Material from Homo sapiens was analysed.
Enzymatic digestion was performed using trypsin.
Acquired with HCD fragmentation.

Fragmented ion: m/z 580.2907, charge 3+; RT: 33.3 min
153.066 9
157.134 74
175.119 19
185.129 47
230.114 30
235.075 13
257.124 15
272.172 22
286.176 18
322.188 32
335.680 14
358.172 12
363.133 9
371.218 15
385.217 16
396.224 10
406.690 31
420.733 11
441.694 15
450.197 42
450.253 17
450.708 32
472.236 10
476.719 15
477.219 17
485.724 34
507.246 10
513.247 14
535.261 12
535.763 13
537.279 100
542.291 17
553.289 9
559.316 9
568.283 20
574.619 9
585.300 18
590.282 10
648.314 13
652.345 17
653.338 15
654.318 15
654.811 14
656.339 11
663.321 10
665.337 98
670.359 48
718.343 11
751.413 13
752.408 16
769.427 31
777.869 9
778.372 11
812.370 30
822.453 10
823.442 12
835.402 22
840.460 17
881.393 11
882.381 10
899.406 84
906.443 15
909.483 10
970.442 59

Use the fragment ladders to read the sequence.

For the precursor at m/z 580.2907 in charge state 3+, the neutral mass is 1737.850 Da.

With water plus a proton (19.018) as the starting point, the y ladder from the C-terminus reads:
y1 175.119: +156.101 = R
y2 322.188: +147.069 = F
y4 537.279: +215.091 = possibly N + T, or Q + S (order not shown)
y5 665.337: +128.058 = Q
y6 812.370: +147.033 = M(+15.99)
y7 899.406: +87.036 = S
y8 970.442: +71.036 = A
End of the y ladder to MH+: 768.42 = an unresolved gap

b ions: N-terminus first, starting mass one proton (1.007):
b2 185.129: +184.122 = possibly A + L/I (order not shown)
b3 286.176: +101.047 = T
b5 542.291: +256.115 = tentatively Q + Q
b6 670.359: +128.068 = Q
b7 769.427: +99.068 = V
b8 840.460: +71.033 = A

Result: [184.122]T[256.115]QVASM(ox)Q[215.091]FR, incomplete where a mass is shown.

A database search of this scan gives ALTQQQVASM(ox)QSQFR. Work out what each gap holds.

The gap of 184.122 is AL, calculated 184.121.
The gap of 256.115 is QQ, calculated 256.117.
The gap of 215.091 is SQ, calculated 215.091.
Calculated mass 1737.847 Da; observed 1737.850 Da.

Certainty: very strong
Explained peaks: [(175.119, "y1"), (322.188, "y2"), (537.279, "y4"), (665.337, "y5"), (812.370, "y6"), (406.690, "y6++"), (899.406, "y7"), (970.442, "y8"), (485.724, "y8++"), (535.261, "y9++"), (663.321, "y11++"), (777.869, "y13++"), (185.129, "b2"), (286.176, "b3"), (542.291, "b5"), (670.359, "b6"), (769.427, "b7"), (840.460, "b8"), (648.314, "y5-NH3"), (835.402, "y7-CH4SO"), (881.393, "y7-H2O"), (882.381, "y7-NH3"), (441.694, "y7-NH3++"), (906.443, "y8-CH4SO"), (476.719, "y8-H2O++"), (590.282, "y10-H2O++"), (654.318, "y11-H2O++"), (718.343, "y12-H2O++"), (396.224, "b4-H2O"), (652.345, "b6-H2O"), (751.413, "b7-H2O"), (822.453, "b8-H2O"), (909.483, "b9-H2O"), (157.134, "a2"), (574.619, "parent-NH3+++"), (230.114, "int(TQ)"), (235.075, "int(SM(ox))"), (257.124, "int(QQ)"), (358.172, "int(TQQ)"), (363.133, "int(SM(ox)Q)"), (477.219, "y8-H2O++ 13C"), (535.763, "y9++ 13C"), (778.372, "y13++ 13C")]